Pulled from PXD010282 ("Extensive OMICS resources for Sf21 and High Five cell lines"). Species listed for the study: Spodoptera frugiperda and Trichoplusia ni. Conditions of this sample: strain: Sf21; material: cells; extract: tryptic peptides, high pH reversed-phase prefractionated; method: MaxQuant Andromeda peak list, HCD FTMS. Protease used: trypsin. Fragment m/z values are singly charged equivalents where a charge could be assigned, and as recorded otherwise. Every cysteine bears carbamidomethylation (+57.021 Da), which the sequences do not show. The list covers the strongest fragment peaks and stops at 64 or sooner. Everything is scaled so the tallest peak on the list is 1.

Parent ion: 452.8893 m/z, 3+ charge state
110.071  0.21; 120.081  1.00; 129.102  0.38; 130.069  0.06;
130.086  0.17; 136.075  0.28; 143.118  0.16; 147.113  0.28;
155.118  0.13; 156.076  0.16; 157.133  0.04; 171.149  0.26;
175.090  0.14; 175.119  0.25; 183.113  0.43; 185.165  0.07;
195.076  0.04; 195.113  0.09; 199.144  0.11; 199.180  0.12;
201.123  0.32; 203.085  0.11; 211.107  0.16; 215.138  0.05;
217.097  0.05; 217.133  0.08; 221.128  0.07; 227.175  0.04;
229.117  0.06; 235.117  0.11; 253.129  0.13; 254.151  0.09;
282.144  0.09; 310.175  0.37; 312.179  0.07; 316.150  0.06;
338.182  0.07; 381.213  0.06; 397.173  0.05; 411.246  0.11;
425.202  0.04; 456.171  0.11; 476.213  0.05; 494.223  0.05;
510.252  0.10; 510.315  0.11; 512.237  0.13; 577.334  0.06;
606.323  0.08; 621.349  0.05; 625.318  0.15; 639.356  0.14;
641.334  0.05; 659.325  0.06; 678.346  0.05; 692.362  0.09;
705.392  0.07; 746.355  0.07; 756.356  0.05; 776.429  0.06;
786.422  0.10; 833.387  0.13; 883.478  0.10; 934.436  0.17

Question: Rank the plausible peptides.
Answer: QETDPFEVVHR (prob. 0.99)

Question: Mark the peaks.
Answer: 110.071: H immonium, 120.081: F immonium, 175.119: y(1), 312.179: y(2), 411.246: y(3), 456.171: b(4)-H2O, 510.315: y(4), 621.349: y(5)-H2O, 639.356: y(5), 786.422: y(6), 883.478: y(7)

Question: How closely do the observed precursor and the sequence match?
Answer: -0.7 ppm, based on a calculated m/z of 452.8896.